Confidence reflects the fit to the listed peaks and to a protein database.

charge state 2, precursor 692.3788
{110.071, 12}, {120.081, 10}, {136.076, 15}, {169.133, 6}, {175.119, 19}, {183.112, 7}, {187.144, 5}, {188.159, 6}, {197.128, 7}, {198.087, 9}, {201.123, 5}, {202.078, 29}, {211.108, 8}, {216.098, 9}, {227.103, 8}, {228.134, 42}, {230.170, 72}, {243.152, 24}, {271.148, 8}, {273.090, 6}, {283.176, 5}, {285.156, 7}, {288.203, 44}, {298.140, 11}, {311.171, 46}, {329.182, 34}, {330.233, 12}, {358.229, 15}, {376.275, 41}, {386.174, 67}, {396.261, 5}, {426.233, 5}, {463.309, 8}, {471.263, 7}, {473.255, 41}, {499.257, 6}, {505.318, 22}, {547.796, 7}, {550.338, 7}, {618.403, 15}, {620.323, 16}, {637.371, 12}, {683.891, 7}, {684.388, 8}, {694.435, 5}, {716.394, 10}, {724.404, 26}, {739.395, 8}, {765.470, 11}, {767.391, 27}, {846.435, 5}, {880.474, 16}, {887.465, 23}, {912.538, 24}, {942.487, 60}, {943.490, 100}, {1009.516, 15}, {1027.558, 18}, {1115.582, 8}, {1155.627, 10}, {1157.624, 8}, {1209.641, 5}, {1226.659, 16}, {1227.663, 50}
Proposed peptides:
  LNTIPEAIEDLR [0.99]
PTMs: none | Formula: C60H102N16O21 | Calculated monoisotopic mass: 1382.7405 Da | Intensity explained: 24% | Cleavages seen: 7 of 11 | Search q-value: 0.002 | Protein match: 3,4-dihydroxy-2-butanone 4-phosphate synthase (ribB, A0A1Z3W4F4) | Residues: 6-17 | Observed mass: 1382.743 Da
Labelled peaks: y1 175.119 | b2-NH3 211.108 | b2 228.134 | y2 288.203 | int(PEA) 298.140 | b3-H2O 311.171 | b3 329.182 | int(NTIP) 426.233 | y6 716.394 | b7 739.395 | y8 942.487 | b11 1209.641

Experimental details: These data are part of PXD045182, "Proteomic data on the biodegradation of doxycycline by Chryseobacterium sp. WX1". The analysed material came from Chryseobacterium sp. P567. Recorded for this sample: strain: WX1; material: cells; time: 24 h; medium: doxycycline degradation medium. Peptides were produced with trypsin as the protease. Precursors were fragmented using HCD; instrument: Orbitrap Exploris 480.